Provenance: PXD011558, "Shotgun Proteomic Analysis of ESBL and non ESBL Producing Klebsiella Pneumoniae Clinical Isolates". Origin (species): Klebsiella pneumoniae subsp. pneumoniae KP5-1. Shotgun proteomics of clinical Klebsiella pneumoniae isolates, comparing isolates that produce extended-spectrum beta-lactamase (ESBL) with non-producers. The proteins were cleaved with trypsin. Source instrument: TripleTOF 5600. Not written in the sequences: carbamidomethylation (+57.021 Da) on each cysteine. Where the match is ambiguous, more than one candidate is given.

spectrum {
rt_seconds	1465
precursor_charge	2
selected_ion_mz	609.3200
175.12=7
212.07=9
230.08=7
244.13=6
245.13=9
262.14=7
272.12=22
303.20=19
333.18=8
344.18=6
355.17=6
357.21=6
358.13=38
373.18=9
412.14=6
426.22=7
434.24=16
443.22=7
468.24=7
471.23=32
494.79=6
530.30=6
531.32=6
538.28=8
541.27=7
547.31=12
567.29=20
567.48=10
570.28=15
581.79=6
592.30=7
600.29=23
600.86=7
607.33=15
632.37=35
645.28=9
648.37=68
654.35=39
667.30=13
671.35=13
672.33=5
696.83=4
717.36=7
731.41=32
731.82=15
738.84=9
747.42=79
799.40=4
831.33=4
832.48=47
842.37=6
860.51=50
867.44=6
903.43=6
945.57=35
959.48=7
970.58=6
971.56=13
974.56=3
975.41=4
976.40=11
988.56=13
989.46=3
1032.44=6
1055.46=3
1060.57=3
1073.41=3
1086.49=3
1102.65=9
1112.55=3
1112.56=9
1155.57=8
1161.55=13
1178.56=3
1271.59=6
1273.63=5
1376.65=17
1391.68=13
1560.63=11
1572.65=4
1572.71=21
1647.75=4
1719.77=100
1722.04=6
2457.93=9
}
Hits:
* DNQLVTLTASR, 0.99
Elemental formula: C50H88N16O19
Bonds covered: 10 of 10
Residues whose order the peaks leave open: none
Fragment annotation:
175.12,y1
212.07,b2-18
230.08,b2
245.13,y2-17
262.14,y2
333.18,y3
358.13,b3
434.24,y4
443.22,a4
471.23,b4
494.79,y9(2+)
530.30,y5-17
547.31,y5
570.28,b5
648.37,y6
671.35,b6
747.42,y7
860.51,y8
867.44,b8-18
970.58,y9-18
971.56,y9-17
988.56,y9
1102.65,y10